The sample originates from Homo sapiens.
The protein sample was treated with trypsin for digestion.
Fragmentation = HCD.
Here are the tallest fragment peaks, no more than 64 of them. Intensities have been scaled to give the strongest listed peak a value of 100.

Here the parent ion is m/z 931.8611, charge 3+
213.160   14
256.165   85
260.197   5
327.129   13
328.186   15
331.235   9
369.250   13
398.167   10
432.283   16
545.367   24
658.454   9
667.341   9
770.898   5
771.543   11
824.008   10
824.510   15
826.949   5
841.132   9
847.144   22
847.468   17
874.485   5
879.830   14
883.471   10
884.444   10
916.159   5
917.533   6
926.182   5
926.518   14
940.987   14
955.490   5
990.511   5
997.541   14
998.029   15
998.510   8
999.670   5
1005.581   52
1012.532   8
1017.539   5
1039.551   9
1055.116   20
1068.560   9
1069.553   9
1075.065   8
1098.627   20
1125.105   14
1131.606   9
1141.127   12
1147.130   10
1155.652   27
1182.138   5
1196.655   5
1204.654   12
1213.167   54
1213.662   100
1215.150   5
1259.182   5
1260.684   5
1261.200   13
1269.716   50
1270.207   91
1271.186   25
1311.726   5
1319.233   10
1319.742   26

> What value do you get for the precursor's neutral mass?
(m/z − 1.00728) × 3 = 2792.561 Da.

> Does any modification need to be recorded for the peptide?
The answer is yes: carbamylation on the N-terminus.

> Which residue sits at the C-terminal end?
K, that is, lysine.

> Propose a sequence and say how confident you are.
(carb)-IVLDNSVFSEHRNLQNLLILTAIK, firm

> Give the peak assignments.
213.16,internal VL
256.17,b_2
260.20,y_2
328.19,internal VLD
331.24,y_3
369.25,b_3
432.28,y_4
545.37,y_5
658.45,y_6
667.34,b_6-H2O
771.54,y_7
824.01,y_14++
824.51,y_14++ M+1
879.83,y_23+++
926.18,prec-NH3+++
926.52,prec-NH3+++ M+1
955.49,b_16++
1005.58,y_17++
1055.12,y_18++
1068.56,b_18++
1098.63,y_19++
1125.11,b_19++
1147.13,y_20-NH3++
1155.65,y_20++
1204.65,y_21-NH3++
1213.17,y_21++
1213.66,y_21++ M+1
1259.18,b_22-NH3++
1261.20,y_22-NH3++
1269.72,y_22++
1270.21,y_22++ M+1
1319.23,y_23++
1319.74,y_23++ M+1